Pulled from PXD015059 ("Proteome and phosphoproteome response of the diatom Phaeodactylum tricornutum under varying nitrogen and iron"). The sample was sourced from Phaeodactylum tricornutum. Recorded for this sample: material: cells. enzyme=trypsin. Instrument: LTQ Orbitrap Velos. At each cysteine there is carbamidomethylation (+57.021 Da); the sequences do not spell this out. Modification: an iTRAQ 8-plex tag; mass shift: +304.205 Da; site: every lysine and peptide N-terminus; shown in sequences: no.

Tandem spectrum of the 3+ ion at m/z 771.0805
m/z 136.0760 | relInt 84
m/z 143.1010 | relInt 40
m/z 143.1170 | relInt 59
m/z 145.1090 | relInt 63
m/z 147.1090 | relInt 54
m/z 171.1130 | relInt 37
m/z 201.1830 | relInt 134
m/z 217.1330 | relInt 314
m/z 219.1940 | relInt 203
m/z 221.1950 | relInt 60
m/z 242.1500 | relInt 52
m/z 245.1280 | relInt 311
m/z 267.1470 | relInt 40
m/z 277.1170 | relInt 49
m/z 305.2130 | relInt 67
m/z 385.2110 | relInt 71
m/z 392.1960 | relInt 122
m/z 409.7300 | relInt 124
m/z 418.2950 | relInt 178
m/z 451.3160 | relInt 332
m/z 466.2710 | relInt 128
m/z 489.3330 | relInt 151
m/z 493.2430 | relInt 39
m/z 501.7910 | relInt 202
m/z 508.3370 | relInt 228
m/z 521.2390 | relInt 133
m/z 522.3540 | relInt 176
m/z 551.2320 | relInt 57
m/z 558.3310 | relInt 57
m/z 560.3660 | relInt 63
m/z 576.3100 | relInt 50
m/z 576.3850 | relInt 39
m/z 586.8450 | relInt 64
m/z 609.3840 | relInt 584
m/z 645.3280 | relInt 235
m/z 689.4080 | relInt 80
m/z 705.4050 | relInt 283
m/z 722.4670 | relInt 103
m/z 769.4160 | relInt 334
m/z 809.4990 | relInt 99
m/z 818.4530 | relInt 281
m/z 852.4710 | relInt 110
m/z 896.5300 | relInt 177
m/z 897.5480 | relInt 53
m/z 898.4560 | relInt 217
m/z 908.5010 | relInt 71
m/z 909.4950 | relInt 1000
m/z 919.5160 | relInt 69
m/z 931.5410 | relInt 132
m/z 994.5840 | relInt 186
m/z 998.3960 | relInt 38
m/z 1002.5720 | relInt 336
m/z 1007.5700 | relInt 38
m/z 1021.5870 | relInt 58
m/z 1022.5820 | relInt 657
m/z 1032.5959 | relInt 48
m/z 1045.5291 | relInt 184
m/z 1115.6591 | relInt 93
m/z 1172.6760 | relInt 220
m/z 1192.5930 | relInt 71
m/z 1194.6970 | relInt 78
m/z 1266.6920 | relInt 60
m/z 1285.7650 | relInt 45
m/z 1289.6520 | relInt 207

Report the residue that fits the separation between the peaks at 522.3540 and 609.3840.
Observed difference: 87.0300. Matching residue: serine (S). Residue mass: 87.0320.

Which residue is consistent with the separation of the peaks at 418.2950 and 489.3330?
Observed difference: 71.0380. Matching residue: alanine (A). Residue mass: 71.0371.

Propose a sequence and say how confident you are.
LASEFGIPFFECSAK
How sure: firm
Next best: none found

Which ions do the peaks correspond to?
451.3160: y1
522.3540: y2
609.3840: y3
769.4160: y4
385.2110: y4++
898.4560: y5
1045.5291: y6
1192.5930: y7
1289.6520: y8
645.3280: y8++
418.2950: b1
489.3330: b2
705.4050: b4
852.4710: b5
909.4950: b6
1022.5820: b7
1266.6920: b9
994.5840: a7
143.1170: internal GI-CO
171.1130: internal GI
217.1330: internal PF-CO
245.1280: internal PF
277.1170: internal EF
392.1960: internal PFF
521.2390: internal PFFE
305.2130: intact tag

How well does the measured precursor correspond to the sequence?
Computed m/z 771.0799, giving +0.7 ppm error.

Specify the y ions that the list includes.
y1, y2, y3, y4, y5, y6, y7 and y8.

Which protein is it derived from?
Ras-related protein Rab-1 (PTTT1_LOCUS31485, A0A8J9SAD2), residues 144 to 158.